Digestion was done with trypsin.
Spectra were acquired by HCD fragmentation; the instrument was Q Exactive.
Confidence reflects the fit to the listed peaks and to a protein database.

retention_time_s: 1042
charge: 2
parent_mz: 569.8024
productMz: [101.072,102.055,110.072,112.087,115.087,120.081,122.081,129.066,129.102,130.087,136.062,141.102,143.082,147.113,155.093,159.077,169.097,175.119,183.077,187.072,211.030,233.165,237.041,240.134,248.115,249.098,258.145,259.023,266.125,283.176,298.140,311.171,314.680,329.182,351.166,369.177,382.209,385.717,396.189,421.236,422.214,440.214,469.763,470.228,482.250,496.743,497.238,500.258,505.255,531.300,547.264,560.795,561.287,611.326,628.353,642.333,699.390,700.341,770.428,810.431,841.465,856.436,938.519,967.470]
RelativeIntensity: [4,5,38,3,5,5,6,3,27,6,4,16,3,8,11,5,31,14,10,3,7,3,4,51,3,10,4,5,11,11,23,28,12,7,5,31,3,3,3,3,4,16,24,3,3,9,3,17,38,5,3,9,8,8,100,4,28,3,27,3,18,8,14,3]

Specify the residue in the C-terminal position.
The residue is lysine (K).

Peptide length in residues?
The peptide is 12 residues long.

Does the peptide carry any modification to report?
Yes (acetylation on the N-terminus).

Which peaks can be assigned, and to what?
y1 +K 147.113 | y5 531.300 | y6 +P 628.353 | y6++ 314.680 | y7 +A 699.390 | y8 +A 770.428 | y8++ 385.717 | y9 +A 841.465 | y9++ 421.236 | y10 +P 938.519 | y10++ 469.763 | b3 +[+42.0106]-SAP 298.140 | b4 +A 369.177 | b5 +A 440.214 | y1-H2O 129.102 | y1-NH3 130.087 | y6-NH3 611.326 | b2-H2O 183.077 | b4-H2O 351.166 | a1 102.055 | parent-H2O++ 560.795 | parent-NH3++ 561.287 | internal AA-CO 115.087 | internal AP-CO 141.102 | internal AA 143.082 | internal AP 169.097 | internal APA 240.134 | internal APAA 311.171 | internal PGGNR 482.250 | imm. R-NH3 112.087

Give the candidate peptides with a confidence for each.
[+42.0106]-SAPAAAPGGNRK
Match probability: 99%

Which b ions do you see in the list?
b3, b4 and b5.

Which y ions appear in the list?
y1, y5, y6, y7, y8, y9 and y10.